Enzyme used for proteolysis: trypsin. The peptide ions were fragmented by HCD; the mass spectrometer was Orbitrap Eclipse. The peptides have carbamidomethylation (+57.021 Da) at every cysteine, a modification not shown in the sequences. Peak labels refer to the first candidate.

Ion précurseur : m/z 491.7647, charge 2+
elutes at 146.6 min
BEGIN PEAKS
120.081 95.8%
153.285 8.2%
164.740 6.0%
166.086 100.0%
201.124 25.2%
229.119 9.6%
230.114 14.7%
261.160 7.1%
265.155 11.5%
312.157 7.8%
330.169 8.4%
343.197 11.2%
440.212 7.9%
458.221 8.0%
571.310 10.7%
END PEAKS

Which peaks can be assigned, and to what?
[(166.086, "y1"), (120.081, "imm F"), (201.124, "a2"), (230.114, "internal-TQ"), (265.155, "y2"), (343.197, "internal-LTQ"), (571.310, "b5"), (229.119, "b2"), (330.169, "b3"), (458.221, "b4"), (440.212, "b4-18"), (312.157, "b3-18"), (261.160, "internal-LF")]

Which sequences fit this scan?
DLTQLFVF, 99%

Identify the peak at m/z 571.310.
m/z 571.310 is labelled b5, which refers to the first 5 residues (DLTQL), charge 1+.